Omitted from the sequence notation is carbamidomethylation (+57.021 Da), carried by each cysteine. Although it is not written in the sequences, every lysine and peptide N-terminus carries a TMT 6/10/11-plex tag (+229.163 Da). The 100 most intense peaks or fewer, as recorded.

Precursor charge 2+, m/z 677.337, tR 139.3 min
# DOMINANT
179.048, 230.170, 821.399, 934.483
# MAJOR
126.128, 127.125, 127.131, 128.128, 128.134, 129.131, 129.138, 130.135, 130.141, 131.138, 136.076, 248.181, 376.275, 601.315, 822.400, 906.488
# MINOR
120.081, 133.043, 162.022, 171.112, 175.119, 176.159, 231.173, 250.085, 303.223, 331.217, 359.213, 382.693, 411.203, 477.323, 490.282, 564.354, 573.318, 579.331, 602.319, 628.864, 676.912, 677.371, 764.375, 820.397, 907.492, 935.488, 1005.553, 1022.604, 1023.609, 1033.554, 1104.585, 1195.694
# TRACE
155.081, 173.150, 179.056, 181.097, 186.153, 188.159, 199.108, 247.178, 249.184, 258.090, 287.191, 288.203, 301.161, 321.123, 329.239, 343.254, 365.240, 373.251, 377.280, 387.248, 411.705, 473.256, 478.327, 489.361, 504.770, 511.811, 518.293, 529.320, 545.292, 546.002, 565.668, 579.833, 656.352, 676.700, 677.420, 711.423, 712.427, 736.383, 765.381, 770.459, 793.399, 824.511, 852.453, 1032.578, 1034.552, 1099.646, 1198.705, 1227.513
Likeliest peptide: EGGQYGLVAAC
Confidence in the match: confident, 99%
Elemental formula: C55[13C]4H93N14[15N]O19S
Calculated monoisotopic mass: 1352.6597 Da
Intensity explained: 72%
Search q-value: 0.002
Organism: Homo sapiens
Neutral mass: 1352.659 Da
Peak annotations: {"821.399": "b(6)", "179.048": "y(1)", "230.170": "cleaved tag", "934.483": "b(7)", "601.315": "b(4)", "131.138": "reporter", "127.131": "reporter", "128.134": "reporter", "128.128": "reporter", "129.138": "reporter", "130.135": "reporter", "127.125": "reporter", "129.131": "reporter", "906.488": "a(7)", "136.076": "imm Y", "130.141": "reporter", "822.400": "b(6) M+1", "126.128": "reporter", "250.085": "y(2)", "331.217": "a(1)", "935.488": "b(7) M+1", "133.043": "imm C(cam)", "1033.554": "b(8)", "764.375": "b(5)", "573.318": "a(4)", "171.112": "internal-GL", "602.319": "b(4) M+1", "1005.553": "a(8)", "907.492": "a(7) M+1", "231.173": "cleaved tag M+1", "1104.585": "b(9)", "359.213": "b(1)", "473.256": "b(3)", "736.383": "a(5)", "765.381": "b(5) M+1", "1034.552": "b(8) M+1", "321.123": "y(3)", "793.399": "a(6)"}

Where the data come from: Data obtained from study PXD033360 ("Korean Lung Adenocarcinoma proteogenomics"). The sample under study is from Homo sapiens. Sample details: material: lung tissue; clinical group: never-smoker lung adenocarcinoma without EGFR or ALK alteration; extract: tryptic peptides, high-pH reversed-phase fraction, global proteome; fraction: 23. enzyme=trypsin. Spectra from Q Exactive, fragmentation method HCD.